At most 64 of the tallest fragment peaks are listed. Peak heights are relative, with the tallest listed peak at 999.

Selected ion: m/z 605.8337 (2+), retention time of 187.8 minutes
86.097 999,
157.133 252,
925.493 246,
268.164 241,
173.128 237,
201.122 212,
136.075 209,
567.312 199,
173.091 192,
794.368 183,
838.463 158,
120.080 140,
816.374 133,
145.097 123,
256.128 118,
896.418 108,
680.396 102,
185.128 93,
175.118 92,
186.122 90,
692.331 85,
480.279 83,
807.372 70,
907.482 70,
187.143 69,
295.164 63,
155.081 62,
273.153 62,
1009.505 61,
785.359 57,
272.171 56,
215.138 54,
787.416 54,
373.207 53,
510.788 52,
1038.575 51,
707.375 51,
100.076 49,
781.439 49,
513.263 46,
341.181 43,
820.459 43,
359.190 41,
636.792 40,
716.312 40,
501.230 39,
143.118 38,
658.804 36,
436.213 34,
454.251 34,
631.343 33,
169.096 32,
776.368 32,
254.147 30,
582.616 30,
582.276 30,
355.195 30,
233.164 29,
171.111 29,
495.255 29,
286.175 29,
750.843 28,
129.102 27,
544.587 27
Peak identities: 295.16: y2 +YL; 480.28: y3 +K[+57.0215]; 567.31: y4 +S; 680.40: y5 +I; 781.44: y6 +T; 838.46: y7 +G; 925.49: y8 +S; 1038.58: y9 +L; 173.09: b2 +AT; 286.18: b3 +L; 373.21: b4 +S; 820.46: y7-18; 907.48: y8-18; 454.25: y8-18^2+; 510.79: y9-18^2+; 155.08: b2-18; 268.16: b3-18; 355.20: b4-18; 513.26: b6-18; 145.10: a2; 173.13: internal LS-28; 187.14: internal TL-28; 201.12: internal LS; 215.14: internal TL; 273.15: internal SK[+57.0215]; 359.19: internal TLSG; 86.10: immonium L/I; 136.08: immonium Y
Proposed peptide: ATLSGTISK[+57.0215]YL (0.90)
Chemical formula: C54H91N13O18 | Calculated monoisotopic mass: 1209.6605 Da | Matched intensity: 62% | Cleavages seen: 8 of 10 | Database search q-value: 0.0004 | Observed mass: 1209.653 Da

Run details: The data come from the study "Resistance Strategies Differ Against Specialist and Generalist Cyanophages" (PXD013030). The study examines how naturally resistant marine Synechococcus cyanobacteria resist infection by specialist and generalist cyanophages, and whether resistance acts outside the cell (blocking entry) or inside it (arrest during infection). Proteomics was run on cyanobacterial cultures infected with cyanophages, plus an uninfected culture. Conditions of this sample: organism: Synechococcus; treatment: cyanophage infection. The protease here was trypsin. Spectra from Q Exactive, fragmentation method HCD.